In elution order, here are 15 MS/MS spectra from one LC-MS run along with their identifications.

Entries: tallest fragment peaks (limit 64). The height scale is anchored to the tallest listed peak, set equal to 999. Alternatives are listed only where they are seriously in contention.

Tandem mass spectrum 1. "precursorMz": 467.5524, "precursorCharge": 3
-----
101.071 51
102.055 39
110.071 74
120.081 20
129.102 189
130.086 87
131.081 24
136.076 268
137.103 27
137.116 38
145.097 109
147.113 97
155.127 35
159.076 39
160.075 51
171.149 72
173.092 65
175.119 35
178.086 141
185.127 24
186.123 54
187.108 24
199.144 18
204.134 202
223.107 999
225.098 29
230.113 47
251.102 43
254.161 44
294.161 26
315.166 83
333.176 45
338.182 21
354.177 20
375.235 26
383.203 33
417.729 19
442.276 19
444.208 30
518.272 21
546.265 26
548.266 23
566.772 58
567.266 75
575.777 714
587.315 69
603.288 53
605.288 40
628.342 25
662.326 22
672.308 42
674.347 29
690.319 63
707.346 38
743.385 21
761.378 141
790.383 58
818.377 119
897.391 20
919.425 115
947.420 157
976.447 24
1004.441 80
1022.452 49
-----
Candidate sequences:
1. SYPREYGSQEGK - secure, 99%
Monoisotopic mass: 1399.6368 Da; Protein: RNA-binding protein 10 (RBM10, P98175); Residues: 43-54; Organism: Homo sapiens; Observed mass: 1399.635 Da
Peaks accounted for: y1 147.113; y2 204.134; y3 333.176; y5 548.266; y6 605.288; y8 897.391; y10++ 575.777; b2 251.102; y1-H2O 129.102; y1-NH3 130.086; y2-H2O 186.123; y2-NH3 187.108; y3-H2O 315.166; y4-NH3 444.208; y10-H2O++ 566.772; y10-NH3++ 567.266; a2 223.107; internal PR 254.161; internal PRE 383.203; internal YPRE 546.265; internal PREYG 603.288; internal PREYGS 690.319; imm Q 101.071; imm E 102.055; imm Y 136.076

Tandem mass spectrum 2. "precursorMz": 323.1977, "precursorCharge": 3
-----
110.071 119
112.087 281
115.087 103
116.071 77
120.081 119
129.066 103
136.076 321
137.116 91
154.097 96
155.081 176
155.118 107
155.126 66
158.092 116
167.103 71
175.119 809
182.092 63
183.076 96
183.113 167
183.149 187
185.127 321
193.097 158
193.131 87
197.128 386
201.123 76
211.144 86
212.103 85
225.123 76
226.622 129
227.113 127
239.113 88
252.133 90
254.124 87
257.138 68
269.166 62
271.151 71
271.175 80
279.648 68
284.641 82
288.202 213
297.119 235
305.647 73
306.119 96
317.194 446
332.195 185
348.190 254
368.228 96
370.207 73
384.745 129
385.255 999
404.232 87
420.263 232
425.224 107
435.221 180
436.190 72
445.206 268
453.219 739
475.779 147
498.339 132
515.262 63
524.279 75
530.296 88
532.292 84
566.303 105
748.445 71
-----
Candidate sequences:
1. QANRLPIR - secure, 99%
Monoisotopic mass: 966.5723 Da; Protein: Zinc finger protein 703 (ZNF703, Q9H7S9); Residues: 44-51; Organism: Homo sapiens; Observed mass: 966.571 Da
Peaks accounted for: y1 175.119; y2 288.202; y3 385.255; y3++ 193.131; y4 498.339; y6++ 384.745; y7++ 420.263; y1-NH3 158.092; y2-NH3 271.175; y3-NH3 368.228; b2-H2O 182.092; b2-NH3 183.076; b3-NH3 297.119; b4-NH3 453.219; b4-H2O++ 226.622; b4-NH3++ 227.113; b5-NH3 566.303; parent-H2O+++ 317.194; internal LP-CO 183.149; internal LP 211.144; internal NR 271.151; imm R-NH3 112.087

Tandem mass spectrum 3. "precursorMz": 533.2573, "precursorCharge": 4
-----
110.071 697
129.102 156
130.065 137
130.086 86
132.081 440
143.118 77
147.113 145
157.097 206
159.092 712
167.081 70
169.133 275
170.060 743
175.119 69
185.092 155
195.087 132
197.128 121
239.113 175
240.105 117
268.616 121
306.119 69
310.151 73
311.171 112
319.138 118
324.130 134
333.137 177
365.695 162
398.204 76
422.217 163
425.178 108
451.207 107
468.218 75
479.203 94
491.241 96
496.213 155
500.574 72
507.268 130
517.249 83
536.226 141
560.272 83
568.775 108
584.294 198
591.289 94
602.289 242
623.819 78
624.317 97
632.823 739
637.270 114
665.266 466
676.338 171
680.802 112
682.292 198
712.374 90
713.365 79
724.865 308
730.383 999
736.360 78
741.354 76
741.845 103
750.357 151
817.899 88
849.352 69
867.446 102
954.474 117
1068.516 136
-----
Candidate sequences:
1. WATHGEPSPVNSHPQRSDK - secure, 99%
Monoisotopic mass: 2129.0039 Da; Protein: Glutamine--fructose-6-phosphate aminotransferase [isomerizing] 1 (GFPT1, Q06210); Residues: 96-114; Organism: Homo sapiens; Observed mass: 2129.000 Da
Peaks accounted for: y1 147.113; y6 730.383; y6++ 365.695; y7 867.446; y8 954.474; y9 1068.516; y10++ 584.294; y11++ 632.823; y11+++ 422.217; y12++ 676.338; y13++ 724.865; y15++ 817.899; y16+++ 591.289; b6 682.292; y1-H2O 129.102; y1-NH3 130.086; y6-H2O 712.374; y11-H2O++ 623.819; internal PS-CO 157.097; internal PS-H2O 167.081; internal PV-CO 169.133; internal PS 185.092; internal HG 195.087; internal PV 197.128; internal TH 239.113; internal HGE-H2O 306.119; internal ATH 310.151; internal PVN 311.171; internal HGE 324.130; internal SPVN 398.204; internal THGE 425.178; imm H 110.071; imm W 159.092; y11-H2O++ isotope 624.317

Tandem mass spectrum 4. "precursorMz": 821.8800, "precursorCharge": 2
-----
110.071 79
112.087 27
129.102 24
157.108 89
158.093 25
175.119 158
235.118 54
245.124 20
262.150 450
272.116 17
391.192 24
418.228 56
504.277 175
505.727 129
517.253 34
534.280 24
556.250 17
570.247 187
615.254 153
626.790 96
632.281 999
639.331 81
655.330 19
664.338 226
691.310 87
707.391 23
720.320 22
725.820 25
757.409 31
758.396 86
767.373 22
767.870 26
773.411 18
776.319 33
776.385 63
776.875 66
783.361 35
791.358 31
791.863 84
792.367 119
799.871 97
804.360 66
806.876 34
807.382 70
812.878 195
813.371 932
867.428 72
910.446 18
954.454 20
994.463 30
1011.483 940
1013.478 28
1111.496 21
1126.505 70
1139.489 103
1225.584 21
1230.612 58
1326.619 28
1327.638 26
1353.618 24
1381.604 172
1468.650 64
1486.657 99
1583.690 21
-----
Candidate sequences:
1. RC(+57.02)TVDGSPHELESR - secure, 99%
Monoisotopic mass: 1641.7529 Da; Protein: Striatin-4 (STRN4, Q9NRL3); Residues: 336-349; Organism: Homo sapiens; Observed mass: 1641.745 Da
Peaks accounted for: y1 175.119; y2 262.150; y3 391.192; y4 504.277; y7 867.428; y8 954.454; y9 1011.483; y10 1126.505; y11 1225.584; y12 1326.619; y13 1486.657; b4 517.253; b5 632.281; b9++ 505.727; b10 1139.489; b10++ 570.247; b11++ 626.790; b12 1381.604; b12++ 691.310; b13 1468.650; y1-H2O 157.108; y1-NH3 158.093; y2-NH3 245.124; y9-NH3 994.463; b5-NH3 615.254; b13-H2O++ 725.820; a10 1111.496; a12 1353.618; parent-H2O++ 812.878; parent-NH3++ 813.371; internal PH 235.118; imm H 110.071; imm R-NH3 112.087

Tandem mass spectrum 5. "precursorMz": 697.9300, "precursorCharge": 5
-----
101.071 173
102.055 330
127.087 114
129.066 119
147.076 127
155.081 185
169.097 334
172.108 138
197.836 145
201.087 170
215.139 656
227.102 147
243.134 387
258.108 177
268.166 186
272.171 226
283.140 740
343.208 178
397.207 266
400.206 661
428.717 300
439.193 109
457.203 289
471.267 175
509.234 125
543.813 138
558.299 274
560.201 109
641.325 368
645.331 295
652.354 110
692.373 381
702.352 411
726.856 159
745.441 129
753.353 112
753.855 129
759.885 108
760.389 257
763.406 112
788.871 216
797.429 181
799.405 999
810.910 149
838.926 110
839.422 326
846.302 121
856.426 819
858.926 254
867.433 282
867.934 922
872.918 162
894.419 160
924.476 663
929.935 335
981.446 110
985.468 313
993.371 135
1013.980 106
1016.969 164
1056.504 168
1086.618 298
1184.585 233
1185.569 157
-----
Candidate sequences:
1. SSPGQPEAGPEGAQERPSQAAPAVEAEGPGSSQAPR selected as M+1 - probable, 90%
Monoisotopic mass: 3483.6251 Da; Protein: Alpha-taxilin (TXLNA, P40222); Residues: 18-53; Organism: Homo sapiens; Observed mass: 3484.614 Da (M+1 peak)
Peaks accounted for: y2 272.171; y3 343.208; y3++ 172.108; y4 471.267; y5 558.299; y6 645.331; y7 702.352; y8 799.405; y8++ 400.206; y9 856.426; y9++ 428.717; y10 985.468; y11 1056.504; y15++ 726.856; b5 457.203; b20++ 981.446; b21++ 1016.969; y16-NH3++ 753.855; b5-H2O 439.193; a2 147.076; internal EAG 258.108; internal PAV 268.166; internal PGQ 283.140; internal PAVE 397.207; internal PGQPE 509.234; imm Q 101.071; imm E 102.055

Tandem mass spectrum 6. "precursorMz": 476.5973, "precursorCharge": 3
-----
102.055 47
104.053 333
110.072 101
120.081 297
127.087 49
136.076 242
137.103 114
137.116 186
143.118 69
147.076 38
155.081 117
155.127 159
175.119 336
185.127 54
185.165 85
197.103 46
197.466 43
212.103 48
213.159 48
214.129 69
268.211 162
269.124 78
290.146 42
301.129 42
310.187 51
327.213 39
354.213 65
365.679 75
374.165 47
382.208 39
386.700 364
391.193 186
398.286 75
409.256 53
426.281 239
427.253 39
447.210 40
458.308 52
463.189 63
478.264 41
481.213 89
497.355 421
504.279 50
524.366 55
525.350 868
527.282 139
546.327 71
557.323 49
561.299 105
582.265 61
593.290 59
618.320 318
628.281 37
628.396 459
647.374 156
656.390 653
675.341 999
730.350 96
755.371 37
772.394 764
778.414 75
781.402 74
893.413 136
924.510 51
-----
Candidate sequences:
1. GRIVVMPGGGITDR - secure, 99%
Monoisotopic mass: 1426.7715 Da; Protein: Copper homeostasis protein cutC homolog (CUTC, Q9NTM9); Residues: 194-207; Organism: Homo sapiens; Observed mass: 1426.770 Da
Peaks accounted for: y1 175.119; y2 290.146; y3 391.193; y4 504.279; y5 561.299; y6 618.320; y7 675.341; y8 772.394; y8++ 386.700; b2 214.129; b3 327.213; b4 426.281; b5 525.350; b6 656.390; b10 924.510; y3-NH3 374.165; y8-NH3 755.371; b2-NH3 197.103; b3-NH3 310.187; b4-NH3 409.256; a4 398.286; a5 497.355; a6 628.396; internal PG-CO 127.087; internal PG 155.081; internal IV-CO 185.165; internal PGG 212.103; internal IV 213.159; internal PGGG 269.124; internal PGGGI 382.208; imm M 104.053

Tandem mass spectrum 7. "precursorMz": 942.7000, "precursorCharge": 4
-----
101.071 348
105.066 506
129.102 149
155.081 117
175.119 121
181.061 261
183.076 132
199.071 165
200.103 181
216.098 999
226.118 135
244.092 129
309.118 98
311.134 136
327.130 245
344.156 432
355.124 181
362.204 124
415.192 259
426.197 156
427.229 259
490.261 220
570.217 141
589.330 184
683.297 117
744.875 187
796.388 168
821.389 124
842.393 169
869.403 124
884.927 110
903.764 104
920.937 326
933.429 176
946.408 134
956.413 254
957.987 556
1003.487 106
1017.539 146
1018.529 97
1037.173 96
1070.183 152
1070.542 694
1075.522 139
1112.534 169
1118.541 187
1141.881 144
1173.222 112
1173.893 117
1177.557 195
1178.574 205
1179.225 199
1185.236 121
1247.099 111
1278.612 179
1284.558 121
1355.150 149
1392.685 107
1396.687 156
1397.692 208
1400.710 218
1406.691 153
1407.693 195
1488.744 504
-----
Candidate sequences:
1. SQQAQ(+0.98)DTSVISEHTDPQPSNKPLTC(+57.02)GGGSGIVQNTK - probable, 90%
2. SQQAQDTSVISEHTDPQPSNKPLTC(+57.02)GGGSGIVQNTK selected as M+1 - outside chance, 10%
Deamidation and a 13C precursor both add about 1 Da.
Monoisotopic mass: 3766.7704 Da; Protein: Centromere-associated protein E (CENPE, Q02224); Residues: 2506-2541; Organism: Homo sapiens; Observed mass: 3766.771 Da
Peaks accounted for, assuming the first: y3 362.204; y4 490.261; y5 589.330; y11 1017.539; y12 1177.557; y13 1278.612; y15 1488.744; y15++ 744.875; y19++ 957.987; y21++ 1070.542; y23++ 1178.574; y24++ 1247.099; y26++ 1355.150; y26+++ 903.764; y29+++ 1003.487; y30+++ 1037.173; y31+++ 1075.522; y32+++ 1118.541; y35++++ 920.937; b2 216.098; b3 344.156; b4 415.192; b9 946.408; y1-H2O 129.102; b2-NH3 199.071; b3-NH3 327.130; internal QA 200.103; internal PQ 226.118; internal PSNK 427.229; imm Q 101.071

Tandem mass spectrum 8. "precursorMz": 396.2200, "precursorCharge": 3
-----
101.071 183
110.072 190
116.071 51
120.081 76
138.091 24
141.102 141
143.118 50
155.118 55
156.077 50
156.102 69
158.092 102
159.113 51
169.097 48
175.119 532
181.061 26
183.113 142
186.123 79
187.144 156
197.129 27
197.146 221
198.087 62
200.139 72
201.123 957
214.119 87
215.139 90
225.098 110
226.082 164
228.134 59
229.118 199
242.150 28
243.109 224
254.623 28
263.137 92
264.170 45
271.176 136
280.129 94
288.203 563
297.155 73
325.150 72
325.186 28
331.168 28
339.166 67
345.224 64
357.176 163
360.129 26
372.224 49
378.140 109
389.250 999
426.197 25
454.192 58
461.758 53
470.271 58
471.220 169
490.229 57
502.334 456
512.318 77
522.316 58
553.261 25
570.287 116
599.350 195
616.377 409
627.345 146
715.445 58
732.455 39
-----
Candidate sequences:
1. DLQNVNITLR selected as M+1 - probable, 85%
Monoisotopic mass: 1184.6513 Da; Protein: Prohibitin 1 (PHB1, P35232); Residues: 84-93; Organism: Homo sapiens; Observed mass: 1185.638 Da (M+1 peak)
Peaks accounted for: y1 175.119; y2 288.203; y3 389.250; y4 502.334; y5 616.377; y6 715.445; b2 229.118; b3 357.176; b4 471.220; b5 570.287; y1-NH3 158.092; y2-NH3 271.176; y3-NH3 372.224; y3-H2O++ 186.123; y5-NH3 599.350; y8-H2O++ 470.271; b3-H2O 339.166; b4-NH3 454.192; b5-NH3 553.261; a2 201.123; internal IT-CO 187.144; internal IT-H2O 197.129; internal NI-CO 200.139; internal NV 214.119; internal IT 215.139; internal NI 228.134; internal LQ 242.150; internal QN 243.109; imm Q 101.071

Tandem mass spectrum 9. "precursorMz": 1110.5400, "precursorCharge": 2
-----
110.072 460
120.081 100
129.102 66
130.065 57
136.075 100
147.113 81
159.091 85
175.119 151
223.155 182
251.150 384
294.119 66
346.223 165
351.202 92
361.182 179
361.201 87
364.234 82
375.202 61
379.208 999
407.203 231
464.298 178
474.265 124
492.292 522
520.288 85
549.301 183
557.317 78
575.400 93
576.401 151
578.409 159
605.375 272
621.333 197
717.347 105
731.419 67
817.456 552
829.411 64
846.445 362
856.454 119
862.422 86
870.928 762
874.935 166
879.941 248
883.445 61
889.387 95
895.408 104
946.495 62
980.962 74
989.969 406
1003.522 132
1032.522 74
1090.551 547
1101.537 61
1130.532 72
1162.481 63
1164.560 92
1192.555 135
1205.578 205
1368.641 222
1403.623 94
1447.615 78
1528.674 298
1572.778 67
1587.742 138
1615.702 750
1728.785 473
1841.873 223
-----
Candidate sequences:
1. LQHLLSC(+57.02)YDSGEPVFLGER - secure, 99%
Monoisotopic mass: 2219.0681 Da; Protein: Beta-1,3-glucosyltransferase (B3GLCT, Q6Y288); Residues: 359-377; Organism: Homo sapiens; Observed mass: 2219.065 Da
Peaks accounted for: y1 175.119; y3 361.182; y4 474.265; y5 621.333; y7 817.456; y8 946.495; y9 1003.522; y10 1090.551; y11 1205.578; y12 1368.641; y13 1528.674; y14 1615.702; y15 1728.785; y16 1841.873; y17++ 989.969; b3 379.208; b4 492.292; b5 605.375; b9 1130.532; b12 1403.623; y17-H2O++ 980.962; b3-H2O 361.201; a4 464.298; parent-H2O++ 1101.537; internal HL-CO 223.155; internal HL 251.150; internal HLL 364.234; imm H 110.072; imm F 120.081; imm Y 136.075

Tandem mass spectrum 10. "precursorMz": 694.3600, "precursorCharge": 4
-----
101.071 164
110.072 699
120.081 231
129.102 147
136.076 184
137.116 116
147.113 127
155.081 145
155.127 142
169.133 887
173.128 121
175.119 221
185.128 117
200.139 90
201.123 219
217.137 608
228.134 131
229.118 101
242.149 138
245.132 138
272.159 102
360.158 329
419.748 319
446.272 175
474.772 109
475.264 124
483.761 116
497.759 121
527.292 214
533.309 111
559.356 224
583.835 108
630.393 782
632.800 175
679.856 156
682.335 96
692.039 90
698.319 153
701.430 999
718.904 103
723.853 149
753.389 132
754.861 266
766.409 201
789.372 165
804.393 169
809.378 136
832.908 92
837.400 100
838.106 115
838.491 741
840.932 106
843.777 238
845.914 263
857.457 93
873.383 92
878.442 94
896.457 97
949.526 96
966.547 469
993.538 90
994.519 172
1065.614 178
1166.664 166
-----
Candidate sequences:
1. LMDLLDRHVEDGNVTVQHAALSALR selected as M+1 - probable, 90%
Monoisotopic mass: 2772.4341 Da; Protein: Rap1 GTPase-GDP dissociation stimulator 1 (RAP1GDS1, P52306); Residues: 362-386; Organism: Homo sapiens; Observed mass: 2773.411 Da (M+1 peak)
Peaks accounted for: y1 175.119; y4 446.272; y5 559.356; y6 630.393; y7 701.430; y8 838.491; y8++ 419.748; y9 966.547; y10 1065.614; y10++ 533.309; y11 1166.664; y11++ 583.835; y14++ 718.904; y16++ 840.932; y23+++ 843.777; b2 245.132; b3 360.158; b7 857.457; b8 994.519; b8++ 497.759; b13++ 754.861; b14++ 804.393; y9-NH3 949.526; y9-H2O++ 474.772; y9-NH3++ 475.264; b15-H2O++ 845.914; a2 217.137; internal VT-CO 173.128; internal AL 185.128; internal VQ-CO 200.139; internal VT 201.123; internal VQ 228.134; internal DL 229.118; internal ALS 272.159; imm Q 101.071; imm H 110.072

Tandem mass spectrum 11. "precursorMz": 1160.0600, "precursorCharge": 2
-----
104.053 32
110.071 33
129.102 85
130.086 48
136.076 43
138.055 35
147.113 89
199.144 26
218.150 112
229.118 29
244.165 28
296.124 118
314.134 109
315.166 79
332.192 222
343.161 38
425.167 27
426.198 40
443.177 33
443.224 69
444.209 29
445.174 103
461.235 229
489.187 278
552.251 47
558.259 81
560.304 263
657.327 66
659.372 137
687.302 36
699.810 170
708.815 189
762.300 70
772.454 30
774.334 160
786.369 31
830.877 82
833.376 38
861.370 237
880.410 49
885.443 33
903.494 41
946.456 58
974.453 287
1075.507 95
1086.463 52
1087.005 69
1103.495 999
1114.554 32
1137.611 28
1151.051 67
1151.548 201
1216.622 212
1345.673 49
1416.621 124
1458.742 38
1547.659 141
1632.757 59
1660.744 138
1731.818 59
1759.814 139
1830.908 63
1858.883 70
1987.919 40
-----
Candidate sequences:
1. RGC(+57.02)DC(+57.02)LVLEPSEMIVVENAK - secure, 99%
Monoisotopic mass: 2318.1069 Da; Protein: Rap guanine nucleotide exchange factor 6 (RAPGEF6, Q8TEU7); Residues: 103-122; Organism: Homo sapiens; Observed mass: 2318.105 Da
Peaks accounted for: y1 147.113; y2 218.150; y3 332.192; y4 461.235; y5 560.304; y6 659.372; y7 772.454; y8 903.494; y11 1216.622; y12 1345.673; y13 1458.742; b4 489.187; b6 762.300; b7 861.370; b8 974.453; b9 1103.495; b12 1416.621; b12++ 708.815; b13 1547.659; b13++ 774.334; b14 1660.744; b14++ 830.877; b15 1759.814; b15++ 880.410; b16 1858.883; b17 1987.919; b19++ 1087.005; y1-H2O 129.102; y1-NH3 130.086; y3-NH3 315.166; y4-H2O 443.224; y4-NH3 444.209; b9-NH3 1086.463; b12-H2O++ 699.810; a7 833.376; a8 946.456; a9 1075.507; a14 1632.757; a15 1731.818; parent-H2O++ 1151.051; parent-NH3++ 1151.548; internal VV 199.144; internal VE 229.118; internal EPS-H2O 296.124; internal EPS 314.134; internal VEN 343.161; internal EPSE 443.177; internal PSEM 445.174; internal PSEMI 558.259; internal PSEMIV 657.327; imm M 104.053

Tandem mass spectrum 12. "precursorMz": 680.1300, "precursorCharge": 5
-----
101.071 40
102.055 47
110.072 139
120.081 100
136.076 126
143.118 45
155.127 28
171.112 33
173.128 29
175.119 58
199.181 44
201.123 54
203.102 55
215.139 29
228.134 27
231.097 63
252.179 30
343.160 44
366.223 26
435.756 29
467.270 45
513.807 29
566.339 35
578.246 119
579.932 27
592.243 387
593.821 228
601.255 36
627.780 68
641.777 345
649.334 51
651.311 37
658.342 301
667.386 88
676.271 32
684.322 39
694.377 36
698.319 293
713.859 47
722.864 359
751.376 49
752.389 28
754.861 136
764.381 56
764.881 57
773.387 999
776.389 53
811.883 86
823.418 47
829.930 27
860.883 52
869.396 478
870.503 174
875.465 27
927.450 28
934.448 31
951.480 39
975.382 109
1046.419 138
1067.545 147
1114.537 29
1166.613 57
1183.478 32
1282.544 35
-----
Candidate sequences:
1. GEREEMQDAHVILNDITEEC(+57.02)RPPSSLITR selected as M+1 - probable, 90%
Monoisotopic mass: 3394.6246 Da; Protein: Integrin-linked kinase-associated serine/threonine phosphatase 2C (ILKAP, Q9H0C8); Residues: 116-144; Organism: Homo sapiens; Observed mass: 3395.614 Da (M+1 peak)
Peaks accounted for: y1 175.119; y8 870.503; y8++ 435.756; y9++ 513.807; y10++ 593.821; y11++ 658.342; y12++ 722.864; y13++ 773.387; y14++ 829.930; b5 601.255; b8 975.382; b9 1046.419; b10 1183.478; b10++ 592.243; b11 1282.544; b11++ 641.777; b12++ 698.319; b13++ 754.861; b14++ 811.883; b15++ 869.396; b15+++ 579.932; b17+++ 651.311; y11-H2O++ 649.334; y12-H2O++ 713.859; y13-H2O++ 764.381; y13-NH3++ 764.881; y20-H2O++ 1166.613; b15-NH3++ 860.883; internal SL-CO 173.128; internal SL 201.123; internal TE-CO 203.102; internal IT 215.139; internal LN 228.134; internal TE 231.097; internal LND 343.160; imm Q 101.071; imm E 102.055; imm H 110.072

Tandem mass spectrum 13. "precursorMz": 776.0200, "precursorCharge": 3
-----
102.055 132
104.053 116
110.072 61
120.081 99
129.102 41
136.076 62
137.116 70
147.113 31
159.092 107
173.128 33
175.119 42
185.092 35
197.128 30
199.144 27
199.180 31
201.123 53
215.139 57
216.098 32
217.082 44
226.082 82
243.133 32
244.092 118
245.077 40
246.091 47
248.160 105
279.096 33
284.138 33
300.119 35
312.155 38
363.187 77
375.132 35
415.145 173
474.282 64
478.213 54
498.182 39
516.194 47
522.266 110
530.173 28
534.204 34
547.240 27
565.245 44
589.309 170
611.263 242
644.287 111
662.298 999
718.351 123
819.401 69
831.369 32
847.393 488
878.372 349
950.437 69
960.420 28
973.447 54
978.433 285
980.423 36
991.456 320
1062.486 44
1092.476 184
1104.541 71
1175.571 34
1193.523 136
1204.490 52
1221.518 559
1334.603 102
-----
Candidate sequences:
1. RGLFDEEMNEILTDPSDDTK selected as M+1 - probable, 90%
Monoisotopic mass: 2324.0478 Da; Protein: Plectin (PLEC, Q15149); Residues: 4206-4225; Organism: Homo sapiens; Observed mass: 2325.038 Da (M+1 peak)
Peaks accounted for: y1 147.113; y2 248.160; y3 363.187; y4 478.213; y5 565.245; y6 662.298; y8 878.372; y9 991.456; y10 1104.541; b4 474.282; b5 589.309; b6 718.351; b7 847.393; b8 978.433; b9 1092.476; b10 1221.518; b10++ 611.263; b11 1334.603; y1-H2O 129.102; y5-H2O 547.240; y6-H2O 644.287; y9-H2O 973.447; b8-H2O 960.420; b10-NH3 1204.490; a7 819.401; a8 950.437; a10 1193.523; internal PS 185.092; internal LT-H2O 197.128; internal LT 215.139; internal NE-CO 216.098; internal TD 217.082; internal NE-H2O 226.082; internal EI 243.133; internal NE 244.092; internal DE 245.077; internal MN 246.091; internal DPS 300.119; internal EMN 375.132; internal DPSD 415.145; internal PSDDT 516.194; imm E 102.055; imm M 104.053; imm F 120.081

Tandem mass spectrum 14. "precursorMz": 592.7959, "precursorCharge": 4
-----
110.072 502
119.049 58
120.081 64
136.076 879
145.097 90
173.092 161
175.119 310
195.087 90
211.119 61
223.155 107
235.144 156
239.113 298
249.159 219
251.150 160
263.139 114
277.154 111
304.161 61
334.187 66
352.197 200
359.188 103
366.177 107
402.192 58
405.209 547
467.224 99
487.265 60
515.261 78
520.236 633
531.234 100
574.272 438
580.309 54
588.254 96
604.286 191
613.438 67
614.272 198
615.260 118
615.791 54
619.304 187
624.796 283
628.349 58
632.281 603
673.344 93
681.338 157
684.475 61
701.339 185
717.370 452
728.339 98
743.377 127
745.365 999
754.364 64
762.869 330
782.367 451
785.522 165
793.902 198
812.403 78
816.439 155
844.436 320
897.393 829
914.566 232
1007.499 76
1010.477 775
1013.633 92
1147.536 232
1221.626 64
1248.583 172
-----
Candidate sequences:
1. NMRETLVYLTHLDYVDTER - secure, 99%
Monoisotopic mass: 2367.1529 Da; Protein: Exportin-1 (XPO1, O14980); Residues: 456-474; Organism: Homo sapiens; Observed mass: 2367.154 Da
Peaks accounted for: y1 175.119; y2 304.161; y3 405.209; y4 520.236; y5 619.304; y6 782.367; y7 897.393; y8 1010.477; y9 1147.536; y9++ 574.272; y10 1248.583; y10++ 624.796; y11++ 681.338; y12++ 762.869; y13++ 812.403; b3 402.192; b4 531.234; b5 632.281; b6 745.365; b7 844.436; b8 1007.499; b10 1221.626; b13++ 793.902; y10-H2O++ 615.791; b5-H2O 614.272; b5-NH3 615.260; b6-NH3 728.339; a5 604.286; a6 717.370; a7 816.439; internal TH-CO 211.119; internal HL-CO 223.155; internal VY-CO 235.144; internal TH 239.113; internal YL-CO 249.159; internal HL 251.150; internal VY 263.139; internal YL 277.154; internal LTH-H2O 334.187; internal LTH 352.197; internal HLD 366.177; internal THLD 467.224; internal YLTH 515.261; imm H 110.072; imm Y 136.076

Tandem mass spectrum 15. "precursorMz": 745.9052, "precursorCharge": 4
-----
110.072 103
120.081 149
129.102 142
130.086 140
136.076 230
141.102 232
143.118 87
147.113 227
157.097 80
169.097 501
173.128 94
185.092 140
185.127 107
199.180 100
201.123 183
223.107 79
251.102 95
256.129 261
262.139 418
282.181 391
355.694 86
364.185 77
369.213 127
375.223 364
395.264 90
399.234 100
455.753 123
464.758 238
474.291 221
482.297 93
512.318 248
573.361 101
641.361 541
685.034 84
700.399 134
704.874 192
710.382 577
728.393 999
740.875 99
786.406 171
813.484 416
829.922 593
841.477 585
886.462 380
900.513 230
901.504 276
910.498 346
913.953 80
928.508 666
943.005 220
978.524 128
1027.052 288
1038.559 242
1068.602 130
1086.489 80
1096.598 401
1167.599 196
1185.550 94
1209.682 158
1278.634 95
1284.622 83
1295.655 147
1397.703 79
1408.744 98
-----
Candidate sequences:
1. RELLESISPALLSYLQEHAQEVVLDK - secure, 99%
Monoisotopic mass: 2979.5917 Da; Protein: Pumilio homolog 3 (PUM3, Q15397); Residues: 480-505; Organism: Homo sapiens; Observed mass: 2979.592 Da
Peaks accounted for: y1 147.113; y2 262.139; y3 375.223; y4 474.291; y5 573.361; y8 901.504; y9 1038.559; y10 1167.599; y11 1295.655; y12 1408.744; y12++ 704.874; y13++ 786.406; y14++ 829.922; y15++ 886.462; y16++ 943.005; y17++ 978.524; y18++ 1027.052; y18+++ 685.034; b3 399.234; b4 512.318; b5 641.361; b6 728.393; b7 841.477; b8 928.508; b8++ 464.758; b10 1096.598; b11 1209.682; y1-H2O 129.102; y1-NH3 130.086; y11-NH3 1278.634; b6-H2O 710.382; b6-H2O++ 355.694; b8-H2O 910.498; b8-H2O++ 455.753; a6 700.399; a7 813.484; a8 900.513; a10 1068.602; internal PA-CO 141.102; internal SP-CO 157.097; internal PA 169.097; internal SI-CO 173.128; internal SP 185.092; internal AL 185.127; internal SI 201.123; internal SY-CO 223.107; internal SY 251.102; internal SPA 256.129; internal PAL 282.181; internal LSY 364.185; internal ISPA 369.213; internal PALL 395.264; internal PALLS 482.297; imm H 110.072; imm Y 136.076

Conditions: Biological source: Homo sapiens. The sample: strain: HEK293; material: cells; extract: total proteome; method: SILAC labelling; fraction: 08. Protein digestion was performed with trypsin. MS2 fragmentation method: HCD.